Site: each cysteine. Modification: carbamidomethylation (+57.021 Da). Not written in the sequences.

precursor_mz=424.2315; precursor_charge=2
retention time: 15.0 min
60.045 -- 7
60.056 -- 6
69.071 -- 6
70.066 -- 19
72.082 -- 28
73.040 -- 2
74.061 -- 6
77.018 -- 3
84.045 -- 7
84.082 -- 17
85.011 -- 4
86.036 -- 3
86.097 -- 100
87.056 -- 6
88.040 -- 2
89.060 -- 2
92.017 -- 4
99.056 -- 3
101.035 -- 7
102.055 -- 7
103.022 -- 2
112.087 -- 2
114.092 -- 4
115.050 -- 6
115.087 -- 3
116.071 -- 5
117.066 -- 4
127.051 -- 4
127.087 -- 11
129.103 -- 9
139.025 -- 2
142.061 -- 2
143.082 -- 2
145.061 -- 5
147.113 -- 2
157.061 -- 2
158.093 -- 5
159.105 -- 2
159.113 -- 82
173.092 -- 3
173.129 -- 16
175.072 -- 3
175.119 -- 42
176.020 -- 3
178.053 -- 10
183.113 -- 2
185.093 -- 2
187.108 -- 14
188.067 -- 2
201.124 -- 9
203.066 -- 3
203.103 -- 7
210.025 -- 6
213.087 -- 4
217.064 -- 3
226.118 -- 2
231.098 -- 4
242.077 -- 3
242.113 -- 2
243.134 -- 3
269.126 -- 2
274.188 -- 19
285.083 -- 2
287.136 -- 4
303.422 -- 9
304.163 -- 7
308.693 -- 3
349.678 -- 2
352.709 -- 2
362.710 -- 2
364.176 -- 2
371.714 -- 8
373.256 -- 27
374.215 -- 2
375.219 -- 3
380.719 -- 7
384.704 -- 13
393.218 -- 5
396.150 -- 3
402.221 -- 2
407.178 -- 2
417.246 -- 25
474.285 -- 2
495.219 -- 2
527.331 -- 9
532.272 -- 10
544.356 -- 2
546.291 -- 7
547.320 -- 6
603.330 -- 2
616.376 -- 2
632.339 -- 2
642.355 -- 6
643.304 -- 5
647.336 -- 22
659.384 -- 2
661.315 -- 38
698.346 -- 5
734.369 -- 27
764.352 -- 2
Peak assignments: 175.119: y1; 304.163: y2; 417.246: y3; 546.291: y4; 647.336: y5; 734.369: y6; 201.124: b2; 158.093: y1-NH3; 287.136: y2-NH3; 183.113: b2-H2O; 173.129: a2; 60.045: imm. S; 74.061: imm. T; 84.045: imm. E-H2O; 86.097: imm. L/I; 102.055: imm. E; 112.087: imm. R-NH3
Top hit: ISTELER
ID confidence: near certain, 99%
Modified residues: none
Elemental formula: C35H62N10O14
Theoretical neutral mass: 846.4447 Da
Precursor error: +4.4 ppm
Source protein: Phosphate-specific transport system accessory protein PhoU (phoU, A0A0S4KSL3)
Protein's organism: Candidatus Nitrospira
Order not shown by the fragments: none

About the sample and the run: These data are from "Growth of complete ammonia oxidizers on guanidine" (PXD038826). The sample under study is from Candidatus Nitrospira inopinata. Enzyme used for proteolysis: trypsin. Acquired on Q Exactive HF with HCD.